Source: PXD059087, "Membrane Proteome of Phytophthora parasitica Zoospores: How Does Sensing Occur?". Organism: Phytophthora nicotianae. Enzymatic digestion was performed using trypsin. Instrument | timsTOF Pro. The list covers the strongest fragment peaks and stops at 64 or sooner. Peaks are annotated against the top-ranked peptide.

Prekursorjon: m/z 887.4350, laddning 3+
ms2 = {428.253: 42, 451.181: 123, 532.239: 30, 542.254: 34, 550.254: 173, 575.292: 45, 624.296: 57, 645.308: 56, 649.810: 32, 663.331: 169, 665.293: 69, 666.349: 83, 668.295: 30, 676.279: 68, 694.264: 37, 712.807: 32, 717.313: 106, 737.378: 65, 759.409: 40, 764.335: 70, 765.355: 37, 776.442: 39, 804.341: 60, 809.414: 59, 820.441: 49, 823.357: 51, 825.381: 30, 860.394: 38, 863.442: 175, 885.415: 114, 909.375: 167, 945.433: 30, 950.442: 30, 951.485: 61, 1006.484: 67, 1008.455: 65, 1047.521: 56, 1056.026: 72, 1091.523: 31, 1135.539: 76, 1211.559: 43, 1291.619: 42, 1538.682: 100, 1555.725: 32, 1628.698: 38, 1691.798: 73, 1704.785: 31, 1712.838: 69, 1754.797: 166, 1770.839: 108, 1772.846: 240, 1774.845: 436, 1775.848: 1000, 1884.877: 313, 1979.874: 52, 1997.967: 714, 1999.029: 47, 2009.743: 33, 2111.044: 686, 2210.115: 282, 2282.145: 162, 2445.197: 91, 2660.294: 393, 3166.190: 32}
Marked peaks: 428.25 internal-AIDK | 451.18 b4 | 532.24 b5-H2O | 550.25 b5 | 663.33 b6 | 885.42 y17 2+ | 1047.52 y20-NH3 2+ | 1056.03 y20 2+ | 1712.84 y16 | 1884.88 y18 | 1997.97 y19 | 2111.04 y20 | 2210.12 y21 | 2660.29 p
Candidate sequences: {"DTYAVILDGDAGQETHEVSGAIDKR": "high"}
Modifications: none; Calculated mass: 2659.2726 Da; Mass error: +4.0 ppm; Explained intensity: 41%; Cleavages seen: 6 of 24; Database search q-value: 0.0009